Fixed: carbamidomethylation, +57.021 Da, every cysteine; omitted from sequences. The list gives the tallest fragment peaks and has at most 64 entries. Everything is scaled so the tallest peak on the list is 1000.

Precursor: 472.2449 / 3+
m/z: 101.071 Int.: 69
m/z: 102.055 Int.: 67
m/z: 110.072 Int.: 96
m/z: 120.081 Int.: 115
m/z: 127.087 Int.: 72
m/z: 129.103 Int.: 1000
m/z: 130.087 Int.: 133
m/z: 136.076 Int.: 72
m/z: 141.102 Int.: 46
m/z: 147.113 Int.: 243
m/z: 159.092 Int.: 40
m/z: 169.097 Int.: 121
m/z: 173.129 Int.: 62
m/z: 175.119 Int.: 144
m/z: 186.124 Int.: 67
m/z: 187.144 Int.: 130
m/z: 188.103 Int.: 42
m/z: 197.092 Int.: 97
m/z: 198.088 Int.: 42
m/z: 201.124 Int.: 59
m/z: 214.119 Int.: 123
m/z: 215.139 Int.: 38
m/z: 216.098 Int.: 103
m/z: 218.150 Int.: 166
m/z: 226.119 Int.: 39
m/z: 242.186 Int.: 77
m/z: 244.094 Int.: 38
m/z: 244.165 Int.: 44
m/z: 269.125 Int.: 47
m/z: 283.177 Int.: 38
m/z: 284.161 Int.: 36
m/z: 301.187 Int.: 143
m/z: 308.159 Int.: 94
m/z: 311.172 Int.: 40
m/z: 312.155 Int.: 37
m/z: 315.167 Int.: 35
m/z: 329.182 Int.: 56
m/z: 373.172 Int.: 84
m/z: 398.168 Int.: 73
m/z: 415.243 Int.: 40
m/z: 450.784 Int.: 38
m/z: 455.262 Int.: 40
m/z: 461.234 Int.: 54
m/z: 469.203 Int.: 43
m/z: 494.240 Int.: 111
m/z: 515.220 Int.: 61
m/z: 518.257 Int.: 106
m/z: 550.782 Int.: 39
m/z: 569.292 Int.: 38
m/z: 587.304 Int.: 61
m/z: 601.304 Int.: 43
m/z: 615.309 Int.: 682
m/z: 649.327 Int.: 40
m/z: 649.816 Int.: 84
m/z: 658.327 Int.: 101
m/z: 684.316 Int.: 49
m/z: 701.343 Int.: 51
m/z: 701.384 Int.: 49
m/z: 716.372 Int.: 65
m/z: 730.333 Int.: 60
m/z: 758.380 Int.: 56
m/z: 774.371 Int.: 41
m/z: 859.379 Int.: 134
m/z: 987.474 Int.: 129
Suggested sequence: VNTLKEDPGNEAK
Est. probability: 0.99
PTMs: none | Formula: C59H99N17O23 | Calculated mass: 1413.7100 Da | Explained intensity: 71% | Bond coverage: 11 of 12 | Measured neutral mass: 1413.713 Da | Residues whose order the peaks leave open: N10-E11
Explained peaks:
102.055 E immonium
129.103 y(1)-H2O
130.087 y(1)-NH3
147.113 y(1)
186.124 a(2)
187.144 TL-CO internal
188.103 NT-CO internal
197.092 b(2)-NH3
198.088 NT-H2O internal
201.124 y(2)-NH3
214.119 b(2)
215.139 TL internal
216.098 NT internal
218.150 y(2)
242.186 LK internal
244.094 NE internal
269.125 PGN internal
308.159 y(6)^2+
315.167 b(3)
329.182 y(3)-H2O
373.172 KED internal
398.168 PGNE internal
461.234 y(4)
469.203 PGNEA internal
494.240 y(9)^2+
518.257 y(5)
550.782 y(10)^2+
601.304 y(11)^2+
615.309 y(6)
649.327 y(12)-H2O^2+
649.816 y(12)-NH3^2+
658.327 y(12)^2+
730.333 y(7)
859.379 y(8)
987.474 y(9)

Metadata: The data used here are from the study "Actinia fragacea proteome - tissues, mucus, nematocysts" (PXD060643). Organism: Actinia fragacea. The sample: extract: SDT buffer protein extract, trypsin digest. Proteins were cut into peptides with trypsin. For these measurements the instrument was Q Exactive HF and fragmentation was done by HCD.